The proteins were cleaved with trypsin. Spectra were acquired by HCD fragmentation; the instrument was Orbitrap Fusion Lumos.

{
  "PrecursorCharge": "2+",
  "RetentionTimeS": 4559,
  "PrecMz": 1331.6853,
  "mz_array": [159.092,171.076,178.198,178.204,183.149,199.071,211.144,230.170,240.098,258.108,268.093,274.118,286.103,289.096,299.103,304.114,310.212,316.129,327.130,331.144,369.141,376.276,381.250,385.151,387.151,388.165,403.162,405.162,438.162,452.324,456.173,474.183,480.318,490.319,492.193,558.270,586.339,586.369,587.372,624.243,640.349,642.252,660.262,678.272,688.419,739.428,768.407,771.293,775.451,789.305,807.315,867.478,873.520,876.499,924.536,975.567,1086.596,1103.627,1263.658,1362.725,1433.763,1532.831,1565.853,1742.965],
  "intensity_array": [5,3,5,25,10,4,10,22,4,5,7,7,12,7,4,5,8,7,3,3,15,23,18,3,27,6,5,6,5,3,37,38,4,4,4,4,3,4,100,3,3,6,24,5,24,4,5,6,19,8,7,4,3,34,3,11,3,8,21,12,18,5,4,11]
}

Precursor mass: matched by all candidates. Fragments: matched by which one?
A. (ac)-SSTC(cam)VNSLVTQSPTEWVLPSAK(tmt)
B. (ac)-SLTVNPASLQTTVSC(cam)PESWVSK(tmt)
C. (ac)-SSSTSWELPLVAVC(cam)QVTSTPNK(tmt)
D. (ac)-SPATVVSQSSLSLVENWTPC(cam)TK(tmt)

C - (ac)-SSSTSWELPLVAVC(cam)QVTSTPNK(tmt).

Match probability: 0.99
Ion assignments: immonium W 159.092, internal LP-CO 183.149, b2-H2O 199.071, internal LP 211.144, cleaved tag 230.170, internal SW 274.118, b3-H2O 286.103, internal C(cam)Q 289.096, b3 304.114, internal PLV 310.212, internal WE 316.129, internal AVC(cam) 331.144, y1 376.276, internal PLVA 381.250, internal SWE-H2O 385.151, b4-H2O 387.151, internal VC(cam)Q 388.165, internal SWE 403.162, b4 405.162, b5-H2O 474.183, internal PLVAV 480.318, y2 490.319, b5 492.193, y3 587.372, internal PLVAVC(cam) 640.349, b6-H2O 660.262, b6 678.272, y4 688.419, y5 775.451, b7-H2O 789.305, b7 807.315, y6 876.499, y7 975.567, y8-NH3 1086.596, y8 1103.627, y9 1263.658, y10 1362.725, y11 1433.763, y12 1532.831, y14 1742.965